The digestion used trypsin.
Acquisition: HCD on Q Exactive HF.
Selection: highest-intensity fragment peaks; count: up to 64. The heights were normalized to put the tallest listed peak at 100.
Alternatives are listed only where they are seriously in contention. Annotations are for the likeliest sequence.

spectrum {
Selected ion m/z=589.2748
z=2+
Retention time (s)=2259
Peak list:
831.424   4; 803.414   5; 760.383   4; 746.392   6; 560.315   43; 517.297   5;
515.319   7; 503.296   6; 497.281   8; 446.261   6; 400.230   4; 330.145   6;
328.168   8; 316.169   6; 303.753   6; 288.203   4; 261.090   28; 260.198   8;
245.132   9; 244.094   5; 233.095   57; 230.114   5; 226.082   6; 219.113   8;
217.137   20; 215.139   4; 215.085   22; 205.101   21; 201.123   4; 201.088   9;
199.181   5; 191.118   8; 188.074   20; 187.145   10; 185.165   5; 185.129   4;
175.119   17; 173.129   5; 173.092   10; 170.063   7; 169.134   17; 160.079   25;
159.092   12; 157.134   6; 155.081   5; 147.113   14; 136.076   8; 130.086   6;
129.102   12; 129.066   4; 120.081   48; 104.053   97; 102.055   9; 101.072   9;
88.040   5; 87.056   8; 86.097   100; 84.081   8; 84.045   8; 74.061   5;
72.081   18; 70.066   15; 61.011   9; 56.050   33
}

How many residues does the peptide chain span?
10 residues.

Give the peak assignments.
84.05 is E-H2O immonium; 86.10 is L/I immonium; 87.06 is N immonium; 101.07 is Q immonium; 102.06 is E immonium; 104.05 is M immonium; 159.09 is W immonium; 175.12 is y1+; 226.08 is int. EN-H2O; 233.10 is a2+; 244.09 is int. EN; 261.09 is b2+; 288.20 is y2+; 503.30 is y4+; 560.32 is y5+; 746.39 is y6+; 803.41 is y7+

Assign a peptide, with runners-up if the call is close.
MENGWGSQIR (0.99)

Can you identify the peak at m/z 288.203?
That's y2+ at m/z 288.203, in other words the last 2 residues (IR), charge 1+.

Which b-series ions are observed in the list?
b2.

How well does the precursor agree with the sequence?
The m/z calculates to 589.2746, so the error is +0.4 ppm.